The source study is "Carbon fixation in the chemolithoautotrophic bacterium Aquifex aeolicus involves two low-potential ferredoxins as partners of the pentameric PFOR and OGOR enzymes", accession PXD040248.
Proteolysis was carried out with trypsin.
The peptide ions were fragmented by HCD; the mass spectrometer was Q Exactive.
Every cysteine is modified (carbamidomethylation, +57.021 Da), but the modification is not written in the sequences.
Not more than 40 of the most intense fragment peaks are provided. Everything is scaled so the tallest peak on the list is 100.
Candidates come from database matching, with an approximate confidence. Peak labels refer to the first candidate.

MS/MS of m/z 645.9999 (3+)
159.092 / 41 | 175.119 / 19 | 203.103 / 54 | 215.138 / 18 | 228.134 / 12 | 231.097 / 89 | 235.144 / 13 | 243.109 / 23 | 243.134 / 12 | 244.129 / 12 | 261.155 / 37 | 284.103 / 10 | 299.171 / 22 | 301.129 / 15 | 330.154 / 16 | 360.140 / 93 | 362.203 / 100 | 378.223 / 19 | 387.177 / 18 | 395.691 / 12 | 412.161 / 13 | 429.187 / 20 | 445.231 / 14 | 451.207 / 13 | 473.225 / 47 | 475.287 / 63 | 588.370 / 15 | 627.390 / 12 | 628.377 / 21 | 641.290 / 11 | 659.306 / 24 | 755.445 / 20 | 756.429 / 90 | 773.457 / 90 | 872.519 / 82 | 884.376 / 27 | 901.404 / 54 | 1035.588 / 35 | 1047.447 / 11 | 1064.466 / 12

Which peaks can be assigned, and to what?
mz,ion
159.092,immonium W
203.103,a2
215.138,internal IT
228.134,internal VQ
231.097,b2
243.109,internal NQ
243.134,internal EI
244.129,y2-NH3
261.155,y2
299.171,internal QGI
301.129,internal WN
360.140,b3
362.203,y3
378.223,y7-H2O²⁺
429.187,internal WNQ
445.231,a4
473.225,b4
475.287,y4
588.370,y5
641.290,b5-H2O
659.306,b5
755.445,y7-H2O
756.429,y7-NH3
773.457,y7
872.519,y8
884.376,b7-NH3
901.404,b7
1035.588,y9
1047.447,b8-NH3
1064.466,b8

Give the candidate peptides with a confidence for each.
1. TEEIWNQYVQGIITNK (prob. 99%)

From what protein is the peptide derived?
DNA-directed RNA polymerase subunit beta' (rpoC, O67763), residues 777 to 792.

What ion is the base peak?
At m/z 362.203: y3, corresponding to the last 3 residues (TNK), charge 1+.

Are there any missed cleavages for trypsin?
Zero.